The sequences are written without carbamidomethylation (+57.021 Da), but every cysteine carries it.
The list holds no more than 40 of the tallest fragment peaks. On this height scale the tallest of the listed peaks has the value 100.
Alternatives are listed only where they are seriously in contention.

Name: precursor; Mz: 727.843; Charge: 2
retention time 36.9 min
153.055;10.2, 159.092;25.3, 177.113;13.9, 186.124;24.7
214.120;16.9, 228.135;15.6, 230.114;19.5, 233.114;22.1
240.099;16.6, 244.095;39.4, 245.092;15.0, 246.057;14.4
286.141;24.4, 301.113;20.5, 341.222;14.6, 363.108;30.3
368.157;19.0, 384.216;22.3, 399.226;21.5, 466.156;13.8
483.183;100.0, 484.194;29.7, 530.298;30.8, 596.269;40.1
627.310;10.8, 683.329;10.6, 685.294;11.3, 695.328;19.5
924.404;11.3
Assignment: (-17.03)-QQQDLVNDALNVD
Conf.: 0.99
Next best: none in contention
Formula: C60H95N17O25 | Calculated mass: 1453.6685 Da | Share of listed intensity explained: 40% | Cleavages seen: 7 of 12 | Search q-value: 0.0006 | Residues whose order the peaks leave open: Q1-Q2, N7-D8, A9-N11, V12-D13
Ion assignments:
m/z 233.114: y2
m/z 240.099: b2
m/z 301.113: NDA internal
m/z 368.157: b3
m/z 466.156: b4-NH3
m/z 483.183: b4
m/z 596.269: b5
m/z 695.328: b6
m/z 924.404: b8

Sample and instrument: Protease used: trypsin. Fragmentation was carried out by HCD, with Orbitrap Exploris 240 as the instrument.